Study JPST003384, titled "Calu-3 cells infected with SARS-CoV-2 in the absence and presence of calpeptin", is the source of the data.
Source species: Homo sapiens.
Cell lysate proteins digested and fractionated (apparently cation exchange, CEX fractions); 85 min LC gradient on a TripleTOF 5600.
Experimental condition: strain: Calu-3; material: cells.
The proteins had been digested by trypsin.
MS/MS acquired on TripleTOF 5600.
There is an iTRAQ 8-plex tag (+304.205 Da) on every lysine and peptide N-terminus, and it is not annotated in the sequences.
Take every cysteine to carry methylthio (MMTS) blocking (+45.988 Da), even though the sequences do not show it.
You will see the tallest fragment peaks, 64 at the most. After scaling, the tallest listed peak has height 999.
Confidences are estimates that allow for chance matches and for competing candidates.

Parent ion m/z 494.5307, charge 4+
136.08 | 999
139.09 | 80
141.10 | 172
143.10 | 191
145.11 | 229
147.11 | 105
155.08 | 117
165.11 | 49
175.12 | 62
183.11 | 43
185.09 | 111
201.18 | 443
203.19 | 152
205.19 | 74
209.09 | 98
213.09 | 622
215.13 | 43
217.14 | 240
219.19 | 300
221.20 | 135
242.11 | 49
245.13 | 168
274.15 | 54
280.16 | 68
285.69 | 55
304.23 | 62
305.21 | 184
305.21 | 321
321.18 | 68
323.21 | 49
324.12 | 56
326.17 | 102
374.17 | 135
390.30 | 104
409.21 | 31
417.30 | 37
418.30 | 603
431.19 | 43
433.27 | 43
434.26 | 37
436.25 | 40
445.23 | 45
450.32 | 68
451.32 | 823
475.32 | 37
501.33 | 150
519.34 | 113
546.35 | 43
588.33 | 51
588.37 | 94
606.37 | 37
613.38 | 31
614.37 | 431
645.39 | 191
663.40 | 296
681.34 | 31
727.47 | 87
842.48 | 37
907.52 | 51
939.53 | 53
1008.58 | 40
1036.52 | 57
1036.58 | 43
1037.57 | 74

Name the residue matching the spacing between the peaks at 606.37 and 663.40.
The observed gap, 57.03, agrees with the residue mass of glycine (G), 57.02.

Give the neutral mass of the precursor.
It comes to 1974.094 Da, via (m/z − 1.00728) × 4.

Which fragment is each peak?
y1 +K at 451.32; y2 +Y at 614.37; y3 +L at 727.47; y4 +D at 842.48; y5 +P at 939.53; b1 +I at 418.30; b2 +T at 519.34; b3 +S at 606.37; b4 +G at 663.40; b6 +PF at 907.52; b7 +E at 1036.58; b2-H2O at 501.33; b3-H2O at 588.37; b4-H2O at 645.39; a1 at 390.30; GP internal at 155.08; PD-CO internal at 185.09; PD internal at 213.09; SGP internal at 242.11; PF internal at 245.13; PDL internal at 326.17; GPFE internal at 431.19; immonium Y at 136.08; intact tag at 305.21

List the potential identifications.
ITSGPFEPDLYK [high, 99%]

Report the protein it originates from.
Proliferation-associated protein 2G4 (PA2G4, Q9UQ80), residues 333 to 344.

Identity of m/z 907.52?
Peak m/z 907.52 -> b6: the first 6 residues (ITSGPF), charge 1+.

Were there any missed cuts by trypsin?
The peptide contains none.

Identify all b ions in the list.
b1, b2, b3, b4, b6 and b7.